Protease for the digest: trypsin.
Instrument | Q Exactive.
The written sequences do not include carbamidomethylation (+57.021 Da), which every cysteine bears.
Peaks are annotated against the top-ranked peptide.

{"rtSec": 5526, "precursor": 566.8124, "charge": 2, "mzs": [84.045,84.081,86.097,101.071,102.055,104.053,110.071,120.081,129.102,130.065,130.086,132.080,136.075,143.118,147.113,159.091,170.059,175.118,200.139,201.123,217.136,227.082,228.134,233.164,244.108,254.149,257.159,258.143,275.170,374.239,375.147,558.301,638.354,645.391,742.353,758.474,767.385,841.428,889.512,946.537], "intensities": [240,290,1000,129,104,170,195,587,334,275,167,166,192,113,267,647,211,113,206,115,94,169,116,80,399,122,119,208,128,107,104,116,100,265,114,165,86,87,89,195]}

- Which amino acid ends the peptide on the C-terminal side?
  K (lysine).

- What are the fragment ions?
  147.113: y1 +K, 275.170: y2 +Q, 374.239: y3 +V, 645.391: y6 +GTL, 758.474: y7 +I, 889.512: y8 +M, 946.537: y9 +G, 244.108: b2 +WG, 375.147: b3 +M, 129.102: y1-H2O, 130.086: y1-NH3, 257.159: y2-H2O, 258.143: y2-NH3, 558.301: precursor-NH3^2, 200.139: int. VQ-CO, 228.134: int. VQ, 84.045: imm(Q-NH3), 84.081: imm(K-NH3), 86.097: imm(L/I), 101.071: imm(Q), 104.053: imm(M), 159.091: imm(W)

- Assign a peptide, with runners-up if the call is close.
  WGMIGTLVQK
Est. probability: 0.99
Runners-up: nothing close

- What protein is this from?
  Adk (MEDL_29459, A0A8S3S612), residues 472 to 481.

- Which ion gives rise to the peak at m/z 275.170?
  The peak at m/z 275.170 belongs to y2, i.e. the last 2 residues (QK), charge 1+.

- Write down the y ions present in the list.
  y1, y2, y3, y6, y7, y8 and y9.